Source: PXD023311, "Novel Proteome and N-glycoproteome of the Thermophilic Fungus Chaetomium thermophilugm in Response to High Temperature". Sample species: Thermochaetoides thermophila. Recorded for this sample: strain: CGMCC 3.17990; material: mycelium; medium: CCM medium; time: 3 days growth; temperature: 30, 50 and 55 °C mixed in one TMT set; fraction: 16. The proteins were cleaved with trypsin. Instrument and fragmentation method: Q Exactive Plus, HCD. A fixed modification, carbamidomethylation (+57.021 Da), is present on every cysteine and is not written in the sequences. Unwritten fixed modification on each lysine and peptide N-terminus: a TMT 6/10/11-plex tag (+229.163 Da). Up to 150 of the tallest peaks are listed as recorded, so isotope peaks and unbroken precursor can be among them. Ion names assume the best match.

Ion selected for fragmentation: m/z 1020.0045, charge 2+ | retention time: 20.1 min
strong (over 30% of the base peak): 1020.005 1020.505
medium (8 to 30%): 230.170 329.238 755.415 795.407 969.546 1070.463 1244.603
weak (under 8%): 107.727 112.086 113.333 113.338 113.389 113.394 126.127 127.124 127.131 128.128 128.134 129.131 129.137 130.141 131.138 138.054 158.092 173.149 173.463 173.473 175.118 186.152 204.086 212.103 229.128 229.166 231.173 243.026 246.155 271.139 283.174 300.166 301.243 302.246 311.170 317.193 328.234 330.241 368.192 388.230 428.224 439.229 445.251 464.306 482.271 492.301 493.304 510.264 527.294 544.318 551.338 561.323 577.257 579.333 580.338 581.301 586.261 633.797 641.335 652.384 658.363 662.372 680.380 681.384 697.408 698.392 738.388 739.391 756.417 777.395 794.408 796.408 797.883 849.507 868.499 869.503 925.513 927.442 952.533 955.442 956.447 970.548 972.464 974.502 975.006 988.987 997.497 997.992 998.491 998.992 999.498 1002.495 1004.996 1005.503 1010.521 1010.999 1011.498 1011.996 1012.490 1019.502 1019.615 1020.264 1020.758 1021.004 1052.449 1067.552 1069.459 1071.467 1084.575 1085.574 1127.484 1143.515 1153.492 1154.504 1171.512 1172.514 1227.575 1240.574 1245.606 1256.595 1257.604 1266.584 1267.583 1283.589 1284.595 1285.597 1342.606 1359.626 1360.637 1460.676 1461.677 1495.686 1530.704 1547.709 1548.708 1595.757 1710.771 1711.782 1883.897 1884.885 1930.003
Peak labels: 175.118 [y1 +R], 246.155 [y2 +A], 317.193 [y3 +A], 388.230 [y4 +A], 445.251 [y5 +G], 544.318 [y6 +V], 658.363 [y7 +N], 755.415 [y8 +P], 868.499 [y9 +L], 969.546 [y10 +T], 1084.575 [y11 +D], 1244.603 [y12 +C], 1359.626 [y13 +D], 1460.676 [y14 +T], 1547.709 [y15 +S], 1710.771 [y16 +Y], 329.238 [b1 +V], 492.301 [b2 +Y], 579.333 [b3 +S], 680.380 [b4 +T], 795.407 [b5 +D], 955.442 [b6 +C], 1070.463 [b7 +D], 1171.512 [b8 +T], 1284.595 [b9 +L], 1495.686 [b11 +PN], 158.092 [y1-NH3], 229.128 [y2-NH3], 300.166 [y3-NH3], 428.224 [y5-NH3], 527.294 [y6-NH3], 641.335 [y7-NH3], 738.388 [y8-NH3], 1067.552 [y11-NH3], 1227.575 [y12-NH3], 1342.606 [y13-NH3], 561.323 [b3-H2O], 662.372 [b4-H2O], 777.395 [b5-H2O], 1052.449 [b7-H2O], 1153.492 [b8-H2O], 1266.584 [b9-H2O], 301.243 [a1], 464.306 [a2], 551.338 [a3], 652.384 [a4], 927.442 [a6], 1143.515 [a8], 1256.595 [a9], 1010.999 [parent-H2O++], 1020.005 [parent++], 212.103 [internal-PN], 271.139 [internal-NVG], 311.170 [internal-PNV], 368.192 [internal-PNVG], 439.229 [internal-PNVGA], 510.264 [internal-PNVGAA], 112.086 [imm. R-NH3], 230.170 [whole tag], 126.127 [reporter ion], 127.124 [reporter ion], 127.131 [reporter ion], 128.128 [reporter ion], 128.134 [reporter ion], 129.131 [reporter ion], 129.137 [reporter ion], 130.141 [reporter ion], 131.138 [reporter ion], 231.173 [whole tag isotope], 302.246 [a1 isotope], 330.241 [b1 isotope], 493.304 [b2 isotope], 580.338 [b3 isotope], 681.384 [b4 isotope], 739.391 [y8-NH3 isotope], 756.417 [y8 isotope], 796.408 [b5 isotope], 869.503 [y9 isotope], 956.447 [b6 isotope], 970.548 [y10 isotope], 1011.498 [parent-H2O++ isotope], 1011.996 [parent-H2O++ 2nd isotope], 1012.490 [parent-H2O++ 3rd isotope], 1020.505 [parent++ isotope], 1021.004 [parent++ 2nd isotope], 1071.467 [b7 isotope], 1085.574 [y11 isotope], 1154.504 [b8-H2O isotope], 1172.514 [b8 isotope], 1245.606 [y12 isotope], 1257.604 [a9 isotope], 1267.583 [b9-H2O isotope], 1285.597 [b9 isotope], 1360.637 [y13 isotope], 1461.677 [y14 isotope], 1548.708 [y15 isotope], 1711.782 [y16 isotope]
Plausible peptides:
- VYSTDCDTLPNVGAAAR - 0.99
Modifications: only the fixed ones
Elemental formula: C83[13C]4H140N23[15N]O30S
Calculated monoisotopic mass: 2037.9992 Da
Precursor mass error: -2.4 ppm
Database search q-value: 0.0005
Species: Chaetomium thermophilum
Neutral mass: 2037.994 Da